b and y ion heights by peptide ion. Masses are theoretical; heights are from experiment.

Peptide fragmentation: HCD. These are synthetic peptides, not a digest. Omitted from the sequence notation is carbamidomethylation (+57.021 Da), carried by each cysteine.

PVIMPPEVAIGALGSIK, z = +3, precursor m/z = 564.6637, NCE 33
147.113 6 y1
197.128 15 b2
260.197 5 y2
310.213 19 b3
347.229 6 y3
379.742 3 y8^2
404.250 16 y4
441.253 23 b4
517.334 15 y5
538.306 18 b5
588.372 12 y6
645.393 100 y7
758.477 39 y8
764.401 71 b7
829.514 30 y9
863.470 23 b8
928.583 8 y10
934.507 22 b9

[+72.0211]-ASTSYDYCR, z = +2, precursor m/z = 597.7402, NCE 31
144.066 42 b1
175.119 100 y1
231.098 31 b2
332.145 8 b3
582.241 1 b5
1020.362 1 b8

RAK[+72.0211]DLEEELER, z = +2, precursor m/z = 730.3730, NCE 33
175.119 100 y1
304.162 8 y2
417.246 16 y3
543.289 36 b4
546.288 19 y4
675.331 13 y5
785.415 19 b6
914.458 23 b7
917.457 43 y7
1043.500 58 b8
1156.584 16 b9
1285.627 32 b10
1303.638 17 y10

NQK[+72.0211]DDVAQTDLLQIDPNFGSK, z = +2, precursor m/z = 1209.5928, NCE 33
147.113 4 y1
234.145 2 y2
243.109 8 b2
291.166 10 y3
438.235 12 y4
443.225 15 b3
552.278 4 y5
558.252 5 b4
649.330 100 y6
673.279 9 b5
764.357 26 y7
772.347 7 b6
843.384 4 b7
877.441 10 y8
971.443 2 b8
988.484 9 y18^2
1005.500 11 y9
1118.584 10 y10
1231.668 5 y11
1346.695 5 y12
1413.686 2 b12
1447.743 9 y13
1541.744 1 b13
1575.801 2 y14
1646.838 9 y15
1860.934 1 y17
1975.961 1 y18

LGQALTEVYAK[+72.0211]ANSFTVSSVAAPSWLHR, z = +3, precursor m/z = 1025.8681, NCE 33
171.113 8 b2
175.119 30 y1
299.171 30 b3
312.178 10 y2
370.208 23 b4
398.217 6 y6^2
425.262 9 y3
483.293 10 b5
584.340 5 b6
611.341 4 y4
659.356 5 b12^2
698.373 4 y5
713.383 7 b7
759.894 4 b14^2
779.412 3 y14^2
795.426 100 y6
812.451 9 b8
866.463 41 y7
937.500 76 y8
975.515 5 b9
1036.569 19 y9
1046.552 4 b10
1123.601 36 y10
1132.577 4 y20^2
1210.633 62 y11
1246.668 6 b11
1309.701 24 y12
1317.705 4 b12
1353.698 5 y24^2
1410.749 25 y13
1557.817 8 y14
1644.849 8 y15
1758.892 9 y16
1829.929 9 y17

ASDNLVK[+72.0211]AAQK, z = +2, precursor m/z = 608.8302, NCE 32
147.113 35 y1
159.076 19 b2
274.103 7 b3
275.171 11 y2
346.208 16 y3
358.719 4 y6^2
388.146 15 b4
415.261 1 y7^2
417.246 40 y4
472.282 5 y8^2
501.230 23 b5
600.299 22 b6
617.362 88 y5
716.430 100 y6
829.514 22 y7
871.452 4 b8
942.489 1 b9
943.557 13 y8
1058.584 11 y9
1070.548 1 b10
1145.616 2 y10

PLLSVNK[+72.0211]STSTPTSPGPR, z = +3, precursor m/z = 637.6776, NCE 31
175.119 36 y1
211.144 33 b2
213.627 5 y4^2
257.143 3 y5^2
324.228 7 b3
329.193 4 y3
356.193 16 y7^2
406.717 3 y8^2
411.260 7 b4
412.747 13 b7^2
426.246 23 y4
510.329 6 b5
513.278 7 y5
614.326 16 y6
624.372 6 b6
711.378 100 y7
794.402 1 y15^2
812.426 11 y8
820.430 1 b16^2
824.488 14 b7
868.957 3 b17^2
899.458 17 y9
1000.506 9 y10
1087.538 4 y11
1099.599 1 b10

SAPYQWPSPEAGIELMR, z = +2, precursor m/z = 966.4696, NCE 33
159.076 1 b2
175.119 9 y1
256.129 5 b3
306.159 1 y2
419.193 2 b4
419.243 3 y3
508.266 1 y9^2
548.286 2 y4
600.308 1 y11^2
661.370 1 y5
693.348 2 y12^2
718.392 3 y6
733.330 3 b6
789.429 6 y7
918.471 1 y8
1015.524 10 y9
1102.556 7 y10
1199.609 100 y11
1385.688 20 y12
1513.747 3 y13
1676.810 1 y14

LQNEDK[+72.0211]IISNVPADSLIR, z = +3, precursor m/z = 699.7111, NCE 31
175.119 10 y1
242.150 12 b2
288.203 2 y2
356.193 1 b3
386.222 21 y7^2
400.693 4 b6^2
401.287 2 y3
435.756 1 y8^2
457.235 3 b7^2
485.235 3 b4
488.319 12 y4
513.777 1 b8^2
536.293 1 y10^2
557.293 2 b9^2
603.346 6 y5
649.377 1 y12^2
663.849 2 b11^2
674.383 9 y6
749.435 1 y13^2
771.436 100 y7
800.378 12 b6
870.504 7 y8
871.470 1 y15^2
913.463 13 b7
928.492 1 y16^2
984.547 9 y9
1026.547 2 b8
1071.579 9 y10
1184.663 1 y11
1227.622 1 b10
1297.747 1 y12
1326.690 1 b11

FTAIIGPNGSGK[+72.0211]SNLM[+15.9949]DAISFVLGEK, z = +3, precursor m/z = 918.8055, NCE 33
147.113 14 y1
249.123 17 b2
276.155 6 y2
320.160 61 b3
333.177 59 y3
433.245 67 b4
446.261 62 y4
545.329 27 y5
546.329 22 b5
603.350 5 b6
692.398 24 y6
779.430 100 y7
814.446 3 b8
892.514 47 y8
958.499 3 b10
963.551 32 y9
1015.521 4 b11
1076.533 9 y20^2
1078.578 58 y10
1105.044 9 y21^2
1105.544 15 b21^2
1215.637 5 b12
1225.613 38 y11
1302.669 3 b13
1338.697 14 y12
1416.712 4 b14
1452.740 6 y13
1539.772 12 y14

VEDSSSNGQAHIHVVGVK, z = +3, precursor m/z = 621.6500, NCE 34
147.113 96 y1
229.118 90 b2
246.181 12 y2
303.203 51 y3
344.145 28 b3
402.271 49 y4
501.340 19 y5
572.833 25 y11^2
613.276 7 b12^2
629.854 21 y12^2
638.398 48 y6
673.370 57 y13^2
716.886 35 y14^2
751.482 23 y7
760.402 42 y15^2
817.916 100 y16^2
882.437 34 y17^2
888.541 43 y8
959.578 35 y9
1087.637 10 y10
1144.659 27 y11
1258.702 11 y12

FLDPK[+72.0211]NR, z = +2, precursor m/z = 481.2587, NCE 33
175.119 5 y1
261.160 8 b2
289.162 3 y2
293.669 14 y4^2
351.182 2 y5^2
376.187 4 b3
489.278 4 y3
586.331 100 y4
701.358 29 y5
814.442 5 y6

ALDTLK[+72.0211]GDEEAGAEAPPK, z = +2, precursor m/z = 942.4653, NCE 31
147.113 7 y1
185.128 20 b2
244.166 18 y2
300.155 17 b3
341.218 100 y3
401.203 35 b4
412.255 14 y4
508.251 4 b9^2
514.287 11 b5
541.298 8 y5
612.335 2 y6
685.825 4 y13^2
714.403 6 b6
740.394 16 y8
850.405 1 y16^2
869.436 2 y9
998.479 14 y10
1113.506 1 y11
1144.537 1 b10
1170.527 59 y12
1370.643 27 y13
1483.728 5 y14

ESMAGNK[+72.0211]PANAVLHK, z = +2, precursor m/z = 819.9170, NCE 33
147.113 14 y1
217.082 12 b2
284.172 23 y2
348.122 15 b3
397.256 26 y3
419.159 5 b4
425.251 7 y8^2
496.324 12 y4
567.361 7 y5
849.494 100 y8
1049.610 24 y9
1163.653 7 y10
1220.675 29 y11
1291.712 8 y12